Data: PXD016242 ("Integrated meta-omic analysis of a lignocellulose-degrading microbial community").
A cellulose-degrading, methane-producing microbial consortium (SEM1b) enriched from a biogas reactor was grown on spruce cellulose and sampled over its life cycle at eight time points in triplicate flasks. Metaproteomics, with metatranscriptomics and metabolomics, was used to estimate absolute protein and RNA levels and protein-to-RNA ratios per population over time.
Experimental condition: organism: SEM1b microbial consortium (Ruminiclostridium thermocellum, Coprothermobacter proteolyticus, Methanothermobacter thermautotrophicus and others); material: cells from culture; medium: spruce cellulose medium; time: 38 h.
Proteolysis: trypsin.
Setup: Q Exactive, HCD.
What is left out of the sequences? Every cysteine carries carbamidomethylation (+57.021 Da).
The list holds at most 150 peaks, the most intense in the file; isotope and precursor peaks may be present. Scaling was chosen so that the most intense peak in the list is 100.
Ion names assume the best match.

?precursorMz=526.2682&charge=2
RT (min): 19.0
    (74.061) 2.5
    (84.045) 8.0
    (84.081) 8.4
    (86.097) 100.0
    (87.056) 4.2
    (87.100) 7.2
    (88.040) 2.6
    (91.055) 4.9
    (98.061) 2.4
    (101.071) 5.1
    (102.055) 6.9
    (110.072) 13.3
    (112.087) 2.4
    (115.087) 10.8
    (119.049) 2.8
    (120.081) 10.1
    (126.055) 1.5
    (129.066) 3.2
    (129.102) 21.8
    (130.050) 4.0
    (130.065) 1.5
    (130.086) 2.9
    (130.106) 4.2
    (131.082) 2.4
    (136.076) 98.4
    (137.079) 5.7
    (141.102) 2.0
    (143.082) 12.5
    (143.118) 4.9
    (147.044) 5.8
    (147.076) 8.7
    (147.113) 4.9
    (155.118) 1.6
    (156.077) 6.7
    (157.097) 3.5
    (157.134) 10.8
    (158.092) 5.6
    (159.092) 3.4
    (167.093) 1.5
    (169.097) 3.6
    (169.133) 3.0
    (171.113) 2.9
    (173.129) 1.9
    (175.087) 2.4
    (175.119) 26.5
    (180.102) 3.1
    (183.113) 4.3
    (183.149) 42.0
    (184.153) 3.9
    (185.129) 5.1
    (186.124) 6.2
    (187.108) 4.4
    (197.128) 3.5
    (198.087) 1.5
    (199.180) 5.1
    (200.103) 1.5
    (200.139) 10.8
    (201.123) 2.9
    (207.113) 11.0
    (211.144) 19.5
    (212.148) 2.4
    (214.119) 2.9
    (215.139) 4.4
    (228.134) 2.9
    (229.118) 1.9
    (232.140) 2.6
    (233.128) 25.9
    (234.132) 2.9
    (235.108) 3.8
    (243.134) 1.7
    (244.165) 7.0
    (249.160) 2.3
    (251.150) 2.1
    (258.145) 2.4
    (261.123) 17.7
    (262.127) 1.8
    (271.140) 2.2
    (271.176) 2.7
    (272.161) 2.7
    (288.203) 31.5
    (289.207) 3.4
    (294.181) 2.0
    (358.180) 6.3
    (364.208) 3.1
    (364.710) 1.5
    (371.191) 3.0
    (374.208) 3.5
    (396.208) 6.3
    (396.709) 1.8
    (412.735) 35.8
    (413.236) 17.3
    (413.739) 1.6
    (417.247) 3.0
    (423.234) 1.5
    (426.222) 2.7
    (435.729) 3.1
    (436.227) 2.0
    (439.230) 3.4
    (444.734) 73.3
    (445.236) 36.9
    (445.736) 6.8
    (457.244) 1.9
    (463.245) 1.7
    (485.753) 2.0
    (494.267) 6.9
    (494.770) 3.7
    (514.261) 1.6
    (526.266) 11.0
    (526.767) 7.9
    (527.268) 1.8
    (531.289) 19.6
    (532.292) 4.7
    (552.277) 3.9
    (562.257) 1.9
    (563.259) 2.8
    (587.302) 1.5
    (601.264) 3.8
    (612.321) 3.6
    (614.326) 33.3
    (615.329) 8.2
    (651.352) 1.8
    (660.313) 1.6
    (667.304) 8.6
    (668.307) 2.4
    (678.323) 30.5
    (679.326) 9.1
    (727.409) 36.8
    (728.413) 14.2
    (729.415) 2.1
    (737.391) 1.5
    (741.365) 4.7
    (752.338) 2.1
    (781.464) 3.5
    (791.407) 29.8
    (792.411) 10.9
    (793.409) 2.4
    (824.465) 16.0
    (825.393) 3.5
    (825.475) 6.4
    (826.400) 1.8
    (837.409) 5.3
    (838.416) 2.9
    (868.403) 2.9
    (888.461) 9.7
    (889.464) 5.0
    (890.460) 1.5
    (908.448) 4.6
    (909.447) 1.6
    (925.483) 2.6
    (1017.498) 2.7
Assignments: 84.045 is E-H2O immonium, 86.097 is L/I immonium, 87.056 is N immonium, 87.100 is L/I immonium iso1, 102.055 is E immonium, 112.087 is R-NH3 immonium, 136.076 is Y immonium, 137.079 is Y immonium iso1, 158.092 is y_1-NH3, 175.119 is y_1, 183.149 is internal PL-CO, 184.153 is internal PL-CO iso1, 211.144 is internal PL, 212.148 is internal PL iso1, 215.139 is internal EI-CO, 233.128 is a_2, 234.132 is a_2 iso1, 243.134 is internal EI, 261.123 is b_2, 262.127 is b_2 iso1, 271.176 is y_2-NH3, 288.203 is y_2, 289.207 is y_2 iso1, 358.180 is internal PLM[+15.9949], 364.208 is y_6-CH4SO^2+, 364.710 is y_6-CH4SO^2+ iso1, 374.208 is b_3, 396.208 is y_6^2+, 396.709 is y_6^2+ iso1, 412.735 is y_7-CH4SO^2+, 413.236 is y_7-CH4SO^2+ iso1, 413.739 is y_7-CH4SO^2+ iso2, 417.247 is y_3, 435.729 is y_7-H2O^2+, 436.227 is y_7-H2O^2+ iso1, 444.734 is y_7^2+, 445.236 is y_7^2+ iso1, 445.736 is y_7^2+ iso2, 457.244 is b_4-CH4SO, 494.267 is precursor-CH4SO^2+, 494.770 is precursor-CH4SO^2+ iso1, 514.261 is y_4-NH3, 526.266 is precursor^2+, 526.767 is precursor^2+ iso1, 527.268 is precursor^2+ iso2, 531.289 is y_4, 532.292 is y_4 iso1, 601.264 is internal PLM[+15.9949]NE, 614.326 is y_5-CH4SO, 615.329 is y_5-CH4SO iso1, 660.313 is y_5-H2O, 678.323 is y_5, 679.326 is y_5 iso1, 727.409 is y_6-CH4SO, 728.413 is y_6-CH4SO iso1, 729.415 is y_6-CH4SO iso2, 791.407 is y_6, 792.411 is y_6 iso1, 793.409 is y_6 iso2, 824.465 is y_7-CH4SO, 825.475 is y_7-CH4SO iso1, 888.461 is y_7, 889.464 is y_7 iso1, 890.460 is y_7 iso2
Rank 1: YPLM[+15.9949]NEIR
Confidence in the match: very strong, 99%
Molecular formula: C46H74N12O14S
Theoretical neutral mass: 1050.5168 Da
Intensity explained: 72%
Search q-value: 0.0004
Source protein: Aldehyde-alcohol dehydrogenase (Cthe_0423, A3DCI2)
Organism: Acetivibrio thermocellus
Order not shown by the fragments: none